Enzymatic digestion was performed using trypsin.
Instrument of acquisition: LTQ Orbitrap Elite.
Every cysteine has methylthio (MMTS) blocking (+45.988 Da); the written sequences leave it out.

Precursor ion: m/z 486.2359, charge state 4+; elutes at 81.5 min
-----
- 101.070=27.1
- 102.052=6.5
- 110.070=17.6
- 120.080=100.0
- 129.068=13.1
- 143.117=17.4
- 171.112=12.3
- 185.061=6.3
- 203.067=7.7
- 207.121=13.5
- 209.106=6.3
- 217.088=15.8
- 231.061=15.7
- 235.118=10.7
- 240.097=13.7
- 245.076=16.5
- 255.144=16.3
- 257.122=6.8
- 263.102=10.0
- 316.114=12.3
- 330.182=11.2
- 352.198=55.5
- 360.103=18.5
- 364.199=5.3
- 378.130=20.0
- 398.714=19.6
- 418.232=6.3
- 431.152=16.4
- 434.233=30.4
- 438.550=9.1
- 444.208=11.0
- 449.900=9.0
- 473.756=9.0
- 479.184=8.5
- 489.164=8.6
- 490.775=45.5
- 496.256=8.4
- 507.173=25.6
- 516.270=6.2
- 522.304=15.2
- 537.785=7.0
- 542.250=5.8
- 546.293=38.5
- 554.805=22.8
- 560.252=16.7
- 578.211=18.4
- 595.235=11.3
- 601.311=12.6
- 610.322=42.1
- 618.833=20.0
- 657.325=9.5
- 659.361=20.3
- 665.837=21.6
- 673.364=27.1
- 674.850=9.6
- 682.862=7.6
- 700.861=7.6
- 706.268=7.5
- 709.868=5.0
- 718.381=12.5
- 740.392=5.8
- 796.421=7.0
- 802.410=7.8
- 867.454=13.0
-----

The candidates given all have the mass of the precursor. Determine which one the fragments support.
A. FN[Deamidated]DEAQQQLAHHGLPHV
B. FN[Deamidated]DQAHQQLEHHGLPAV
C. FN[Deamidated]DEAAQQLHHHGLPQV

FN[Deamidated]DEAQQQLAHHGLPHV (A). Looking at matched b and y ions, we get 19 for A, 3 for B and 6 for C.

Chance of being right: 98%
Assignments: 120.080 = Imm-F, 352.198 = y3, 490.775 = y9 2+, 610.322 = y11-NH3 2+, 546.293 = y10-NH3 2+, 434.233 = y8 2+, 101.070 = Imm-Q, 507.173 = b4, 554.805 = y10 2+, 659.361 = y6, 618.833 = y11 2+, 378.130 = b3, 398.714 = y7 2+, 360.103 = internal-N[Deamidated]DE, 578.211 = b5, 110.070 = Imm-H, 143.117 = internal-GL-CO, 245.076 = internal-DE, 255.144 = y2, 231.061 = internal-N[Deamidated]D, 522.304 = y5, 867.454 = y8, 718.381 = y13 2+, 171.112 = internal-GL, 316.114 = internal-DEA, 330.182 = y6 2+, 235.118 = internal-PH, 263.102 = b2, 489.164 = b4-H2O, 203.067 = internal-N[Deamidated]D-CO, 682.862 = y12 2+, 706.268 = b6, 796.421 = y7, 709.868 = y13-NH3 2+